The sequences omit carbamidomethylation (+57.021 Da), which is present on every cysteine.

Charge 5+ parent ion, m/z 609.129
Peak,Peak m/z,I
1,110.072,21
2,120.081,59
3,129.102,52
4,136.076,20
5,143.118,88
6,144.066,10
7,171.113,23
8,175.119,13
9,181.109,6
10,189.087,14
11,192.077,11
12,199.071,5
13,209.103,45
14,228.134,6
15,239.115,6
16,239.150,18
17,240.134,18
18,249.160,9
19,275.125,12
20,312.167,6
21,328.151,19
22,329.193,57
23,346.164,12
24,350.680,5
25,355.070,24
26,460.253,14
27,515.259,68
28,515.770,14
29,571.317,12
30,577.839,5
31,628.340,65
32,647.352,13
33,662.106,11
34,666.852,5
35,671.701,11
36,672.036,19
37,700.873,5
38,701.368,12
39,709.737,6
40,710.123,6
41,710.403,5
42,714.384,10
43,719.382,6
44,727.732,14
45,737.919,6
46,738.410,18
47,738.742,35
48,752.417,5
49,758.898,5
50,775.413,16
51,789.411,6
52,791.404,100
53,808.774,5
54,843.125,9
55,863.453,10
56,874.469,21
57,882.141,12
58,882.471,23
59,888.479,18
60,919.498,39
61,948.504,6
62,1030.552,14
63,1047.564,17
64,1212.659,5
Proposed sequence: AVAHHTTAAFIRVVGSEFVQKYLGEGPR picked at isotope +1 0.90
Modifications: none
Molecular formula: C138H214N40O38
Calculated mass: 3039.6043 Da
Matched intensity: 62%
Protein match: 26S proteasome regulatory subunit 6B (PSMC4, P43686)
Taxon: Homo sapiens
Fragment annotation: 175.119: y(1) +R | 329.193: y(3) +GP | 515.259: y(5) +GE | 628.340: y(6) +L | 791.404: y(7) +Y | 919.498: y(8) +K | 460.253: y(8)^2 | 1047.564: y(9) +Q | 647.352: y(11)^2 +FV | 727.732: y(19)^3 | 1212.659: y(22)^2 +TAA | 808.774: y(22)^3 | 171.113: b(2) +AV | 789.411: b(8) | 737.919: b(14)^2 | 874.469: b(17)^2 +GSE | 312.167: y(3)-17 | 515.770: y(9)-17^2 | 350.680: b(7)-18^2 | 143.118: a(2) | 181.109: internal AH-28 | 209.103: internal AH | 228.134: internal VQ | 239.115: internal HT | 275.125: internal HH | 346.164: internal AHH | 110.072: immonium H | 120.081: immonium F | 136.076: immonium Y

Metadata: This one is from Homo sapiens. For digestion, trypsin was used. Acquired with HCD fragmentation.